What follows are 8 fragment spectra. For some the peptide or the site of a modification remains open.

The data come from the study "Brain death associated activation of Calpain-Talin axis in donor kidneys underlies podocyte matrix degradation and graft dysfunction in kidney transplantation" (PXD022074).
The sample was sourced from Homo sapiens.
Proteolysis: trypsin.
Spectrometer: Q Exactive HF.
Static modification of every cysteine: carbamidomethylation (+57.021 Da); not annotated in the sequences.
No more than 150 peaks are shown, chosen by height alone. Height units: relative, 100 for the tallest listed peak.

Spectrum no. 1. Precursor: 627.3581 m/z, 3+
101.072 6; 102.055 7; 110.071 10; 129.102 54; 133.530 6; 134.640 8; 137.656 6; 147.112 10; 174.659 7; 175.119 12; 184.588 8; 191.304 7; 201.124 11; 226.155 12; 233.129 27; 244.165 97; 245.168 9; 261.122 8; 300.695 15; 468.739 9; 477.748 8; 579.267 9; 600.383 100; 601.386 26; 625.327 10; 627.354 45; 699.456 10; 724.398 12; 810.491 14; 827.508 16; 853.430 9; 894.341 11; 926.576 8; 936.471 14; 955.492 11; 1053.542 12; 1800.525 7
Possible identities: {"KENGPVVETVQVPLSKR": "very high, 99%"}
Calculated monoisotopic mass: 1879.0527 Da
Mass error: -0.1 ppm
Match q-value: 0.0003
Protein: Polyribonucleotide nucleotidyltransferase 1, mitochondrial (PNPT1, Q8TCS8)
Species: Homo sapiens
Observed mass: 1879.052 Da
Order not shown by the fragments: K1-V6, P13-K16
Peaks accounted for: 101.072 (immonium Q); 102.055 (immonium E); 175.119 (y1); 201.124 (internal TV); 300.695 (y5^2); 468.739 (b9-H2O^2); 477.748 (b9^2); 600.383 (y5); 601.386 (y5 13C); 625.327 (b6); 627.354 (precursor^3); 699.456 (y6); 724.398 (b7); 810.491 (y7-NH3); 827.508 (y7); 853.430 (b8); 926.576 (y8); 936.471 (b9-H2O); 1053.542 (b10)

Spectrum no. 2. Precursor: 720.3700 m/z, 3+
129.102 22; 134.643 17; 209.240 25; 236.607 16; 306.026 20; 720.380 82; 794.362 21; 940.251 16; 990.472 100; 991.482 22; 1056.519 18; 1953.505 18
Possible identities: {"EVTKLDNGQALPVTSASSEGR": "low, 60%"}
Observed mass: 2158.088 Da
Peaks accounted for: 794.362 (y8); 990.472 (y10); 991.482 (y10 13C); 1056.519 (b10)

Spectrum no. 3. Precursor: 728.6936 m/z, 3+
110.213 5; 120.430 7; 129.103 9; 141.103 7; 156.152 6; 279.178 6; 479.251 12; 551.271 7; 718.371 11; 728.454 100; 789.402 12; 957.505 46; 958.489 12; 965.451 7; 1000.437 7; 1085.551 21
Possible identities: {"SGSHTVAVM[+15.9949]NVGAPAAGMNAAVR": "low, 60%"}
Observed mass: 2183.059 Da
Peaks accounted for: 479.251 (y10^2); 718.371 (y7); 789.402 (y8); 957.505 (y10); 1000.437 (b10); 1085.551 (y12)

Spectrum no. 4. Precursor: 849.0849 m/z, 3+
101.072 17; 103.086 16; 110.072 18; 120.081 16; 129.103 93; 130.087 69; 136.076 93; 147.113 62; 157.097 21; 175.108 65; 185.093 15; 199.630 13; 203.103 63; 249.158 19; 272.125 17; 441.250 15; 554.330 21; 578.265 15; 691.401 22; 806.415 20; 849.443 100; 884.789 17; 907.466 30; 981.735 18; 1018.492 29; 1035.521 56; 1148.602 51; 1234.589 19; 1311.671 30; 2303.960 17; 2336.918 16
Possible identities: {"TTSAEKNTCQLYIQTDHLFFK": "very high, 99%"}
Calculated monoisotopic mass: 2544.2319 Da
Mass error: +0.4 ppm
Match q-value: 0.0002
Protein: Disintegrin and metalloproteinase domain-containing protein 10 (ADAM10, O14672)
Species: Homo sapiens
Observed mass: 2544.233 Da
Order not shown by the fragments: S3-L11
Peaks accounted for: 101.072 (immonium Q); 110.072 (immonium H); 120.081 (immonium F); 129.103 (y1-H2O); 130.087 (y1-NH3); 136.076 (immonium Y); 147.113 (y1); 175.108 (a2); 185.093 (b2-H2O); 203.103 (b2); 272.125 (b3-H2O); 441.250 (y3); 554.330 (y4); 691.401 (y5); 806.415 (y6); 907.466 (y7); 1018.492 (y8-NH3); 1035.521 (y8); 1148.602 (y9); 1234.589 (b11); 1311.671 (y10)

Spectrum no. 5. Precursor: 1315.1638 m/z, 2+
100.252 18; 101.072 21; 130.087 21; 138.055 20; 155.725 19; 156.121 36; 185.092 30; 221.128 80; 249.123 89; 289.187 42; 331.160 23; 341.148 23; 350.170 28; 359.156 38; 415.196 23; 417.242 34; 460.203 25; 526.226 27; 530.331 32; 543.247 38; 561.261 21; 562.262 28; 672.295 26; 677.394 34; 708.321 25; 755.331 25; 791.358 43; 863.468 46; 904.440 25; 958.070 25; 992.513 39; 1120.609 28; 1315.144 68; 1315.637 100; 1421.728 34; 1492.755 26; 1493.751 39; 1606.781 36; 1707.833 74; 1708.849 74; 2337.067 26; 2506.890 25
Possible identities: {"TFTTQETITNAETAKEWFLQAAK": "very high, 99%"}
Calculated monoisotopic mass: 2628.3071 Da
Mass error: +2.2 ppm
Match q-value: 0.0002
Protein: Glucose-6-phosphate isomerase (GPI, P06744)
Species: Homo sapiens
Observed mass: 2628.313 Da
Order not shown by the fragments: T1-F2, T4-E6, T7-I8, E12-A14, A21-K23
Peaks accounted for: 101.072 (immonium Q); 130.087 (y1-NH3); 221.128 (a2); 249.123 (b2); 289.187 (y3); 331.160 (internal TTQ); 350.170 (b3); 359.156 (internal TQE); 417.242 (y4); 460.203 (internal TTQE); 530.331 (y5); 561.261 (b5-H2O); 677.394 (y6); 708.321 (b6); 791.358 (b7-H2O); 863.468 (y7); 904.440 (b8-H2O); 992.513 (y8); 1120.609 (y9); 1421.728 (y12); 1492.755 (y13); 1493.751 (y13 13C); 1606.781 (y14); 1707.833 (y15); 1708.849 (y15 13C)

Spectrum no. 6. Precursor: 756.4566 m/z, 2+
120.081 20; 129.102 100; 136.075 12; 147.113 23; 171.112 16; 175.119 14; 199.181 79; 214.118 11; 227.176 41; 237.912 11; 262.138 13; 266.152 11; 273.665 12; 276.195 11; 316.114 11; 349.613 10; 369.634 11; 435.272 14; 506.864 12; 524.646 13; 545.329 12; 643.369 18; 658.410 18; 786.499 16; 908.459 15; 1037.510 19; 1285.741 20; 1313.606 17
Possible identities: {"ILADEALKLGILDK": "high, 90%"}
Calculated monoisotopic mass: 1510.8970 Da
Mass error: +1.1 ppm
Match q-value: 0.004
Protein: Peroxisomal bifunctional enzyme (EHHADH, Q08426)
Species: Homo sapiens
Observed mass: 1510.899 Da
Order not shown by the fragments: A3-L7, G10-L12
Peaks accounted for: 129.102 (y1-H2O); 147.113 (y1); 171.112 (internal LG); 199.181 (a2); 227.176 (b2); 262.138 (y2); 316.114 (internal ADE); 545.329 (y5); 643.369 (y12^2); 658.410 (y6); 786.499 (y7); 1285.741 (y12)

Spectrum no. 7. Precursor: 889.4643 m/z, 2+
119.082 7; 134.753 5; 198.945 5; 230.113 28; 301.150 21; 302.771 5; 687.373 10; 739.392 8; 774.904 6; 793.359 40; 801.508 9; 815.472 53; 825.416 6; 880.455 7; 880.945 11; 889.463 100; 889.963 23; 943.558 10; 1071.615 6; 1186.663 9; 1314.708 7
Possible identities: {"TQAYQDQKPGTSGLRK": "high, 90%"}
Calculated monoisotopic mass: 1776.9119 Da
Mass error: +1.2 ppm
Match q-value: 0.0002
Protein: Phosphoglucomutase-1 (PGM1, P36871)
Species: Homo sapiens
Observed mass: 1776.914 Da
Order not shown by the fragments: T1-Q2, P9-K16
Peaks accounted for: 230.113 (b2); 301.150 (b3); 739.392 (y13^2); 774.904 (y14^2); 815.472 (y8); 880.455 (precursor-H2O^2); 880.945 (precursor-NH3^2); 889.463 (precursor^2); 889.963 (precursor^2 13C); 943.558 (y9); 1071.615 (y10); 1186.663 (y11); 1314.708 (y12)

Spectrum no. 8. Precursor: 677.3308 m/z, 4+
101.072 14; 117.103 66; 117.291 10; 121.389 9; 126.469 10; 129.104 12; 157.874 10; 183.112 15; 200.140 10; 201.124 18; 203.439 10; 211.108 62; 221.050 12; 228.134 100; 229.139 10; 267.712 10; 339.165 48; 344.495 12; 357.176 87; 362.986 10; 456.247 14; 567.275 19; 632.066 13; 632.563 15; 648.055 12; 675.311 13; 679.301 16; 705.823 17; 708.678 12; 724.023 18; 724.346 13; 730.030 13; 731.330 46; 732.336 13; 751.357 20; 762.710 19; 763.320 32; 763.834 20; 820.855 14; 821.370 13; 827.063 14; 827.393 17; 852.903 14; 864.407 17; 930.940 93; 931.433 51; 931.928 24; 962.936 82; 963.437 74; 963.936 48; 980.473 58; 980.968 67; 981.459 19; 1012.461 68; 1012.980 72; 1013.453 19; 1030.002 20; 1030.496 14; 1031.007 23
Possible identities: {"VQEVQVVGVKDDRM[+15.9949]GEEICACIR": "high, 90%"}
Calculated monoisotopic mass: 2705.2935 Da
Mass error: +0.2 ppm
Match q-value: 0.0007
Protein: Medium-chain acyl-CoA ligase ACSF2, mitochondrial (ACSF2, Q96CM8)
Species: Homo sapiens
Observed mass: 2705.294 Da
Order not shown by the fragments: V1-Q2, Q5-V6, G8-K10, R13-I18, A20-R23
Peaks accounted for: 101.072 (immonium Q); 200.140 (a2); 211.108 (b2-NH3); 228.134 (b2); 229.139 (b2 13C); 339.165 (b3-H2O); 357.176 (b3); 456.247 (b4); 567.275 (b5-NH3); 675.311 (y17^3); 679.301 (y5); 705.823 (y11^2); 730.030 (b19^3); 731.330 (y12-CH4SO^2); 763.320 (y12^2); 820.855 (y13^2); 827.063 (y21^3); 827.393 (y21^3 13C); 930.940 (y16-CH4SO^2); 931.433 (y16-CH4SO^2 13C); 931.928 (y16-CH4SO^2 13C2); 962.936 (y16^2); 963.437 (y16^2 13C); 963.936 (y16^2 13C2); 980.473 (y17-CH4SO^2); 980.968 (y17-CH4SO^2 13C); 1012.461 (y17^2)